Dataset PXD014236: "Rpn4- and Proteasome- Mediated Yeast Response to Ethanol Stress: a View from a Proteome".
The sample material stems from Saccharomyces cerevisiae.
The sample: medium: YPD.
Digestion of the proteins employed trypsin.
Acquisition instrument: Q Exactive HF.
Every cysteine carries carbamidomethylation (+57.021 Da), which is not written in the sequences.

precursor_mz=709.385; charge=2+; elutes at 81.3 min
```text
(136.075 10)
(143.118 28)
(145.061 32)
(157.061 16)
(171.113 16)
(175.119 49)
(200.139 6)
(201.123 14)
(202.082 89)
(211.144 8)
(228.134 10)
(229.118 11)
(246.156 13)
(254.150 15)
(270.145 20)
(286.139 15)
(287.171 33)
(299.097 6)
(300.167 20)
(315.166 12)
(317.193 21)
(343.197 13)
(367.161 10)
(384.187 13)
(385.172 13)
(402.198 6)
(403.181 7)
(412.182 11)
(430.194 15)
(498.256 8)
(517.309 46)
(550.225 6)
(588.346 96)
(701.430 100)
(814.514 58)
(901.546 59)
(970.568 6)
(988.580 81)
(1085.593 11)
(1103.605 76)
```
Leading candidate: SGGLDSSLIASIAAR
P(correct): 99%
Close rivals: none in contention
Mods: none
Elemental formula: C59H104N18O22
Explained intensity: 88%
Cleavages seen: 12 of 14
Neutral mass: 1416.755 Da
Residues whose order the peaks leave open: S1-G2, S11-I12
What each peak is: 175.119 is y1, 246.156 is y2, 317.193 is y3, 517.309 is y5, 588.346 is y6, 701.430 is y7, 814.514 is y8, 901.546 is y9, 988.580 is y10, 1103.605 is y11, 145.061 is b2, 202.082 is b3, 315.166 is b4, 430.194 is b5, 300.167 is y3-NH3, 970.568 is y10-H2O, 1085.593 is y11-H2O, 412.182 is b5-H2O, 287.171 is a4, 402.198 is a5, 143.118 is int. GL-CO, 171.113 is int. GL, 201.123 is int. SL, 228.134 is int. GGL, 229.118 is int. LD, 286.139 is int. GLD, 343.197 is int. ASIA, 403.181 is int. LDSS